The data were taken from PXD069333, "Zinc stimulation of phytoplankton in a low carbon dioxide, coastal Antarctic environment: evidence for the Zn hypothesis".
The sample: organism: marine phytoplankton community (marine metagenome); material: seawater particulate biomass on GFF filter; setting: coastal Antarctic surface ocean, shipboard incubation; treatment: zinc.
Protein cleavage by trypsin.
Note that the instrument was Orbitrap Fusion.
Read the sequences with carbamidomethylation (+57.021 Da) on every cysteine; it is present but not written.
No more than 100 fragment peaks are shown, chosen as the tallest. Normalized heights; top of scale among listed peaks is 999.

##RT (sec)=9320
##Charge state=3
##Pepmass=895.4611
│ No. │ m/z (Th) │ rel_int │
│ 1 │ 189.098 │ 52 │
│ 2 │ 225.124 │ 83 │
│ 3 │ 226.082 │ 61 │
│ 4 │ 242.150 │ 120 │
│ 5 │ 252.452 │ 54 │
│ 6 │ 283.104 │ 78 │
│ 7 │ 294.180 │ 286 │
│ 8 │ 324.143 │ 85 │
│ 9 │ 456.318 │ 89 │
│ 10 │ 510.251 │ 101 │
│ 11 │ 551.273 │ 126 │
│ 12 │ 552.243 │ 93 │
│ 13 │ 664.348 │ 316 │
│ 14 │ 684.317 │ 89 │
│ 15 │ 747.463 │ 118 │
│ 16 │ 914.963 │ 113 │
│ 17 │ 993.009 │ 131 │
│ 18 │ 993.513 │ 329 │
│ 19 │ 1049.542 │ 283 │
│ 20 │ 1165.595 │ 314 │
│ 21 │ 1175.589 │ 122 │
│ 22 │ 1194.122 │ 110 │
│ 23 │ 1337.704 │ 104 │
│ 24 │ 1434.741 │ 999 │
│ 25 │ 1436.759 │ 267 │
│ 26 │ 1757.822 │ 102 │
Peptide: GNQSTVLGVAWHPTAPLVATSSTDFK, probable, 90%
Modifications: none
Molecular formula: C120H186N32O38
Calculated mass: 2683.3606 Da
Precursor error: +0.3 ppm
Bonds covered: 9 of 25
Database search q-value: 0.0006
Observed mass: 2683.361 Da
Residues whose order the peaks leave open: G1-V6, G8-V9, A10-H12, T14-A15, P16-T20, T23-D24, F25-K26
Ions assigned:
283.104 b(3)-NH3
294.180 y(2)
324.143 internal-WH
510.251 y(4)
684.317 y(6)
914.963 y(17) 2+
993.009 y(19) 2+
1049.542 y(20) 2+
1165.595 y(11)
1337.704 y(13)
1434.741 y(14)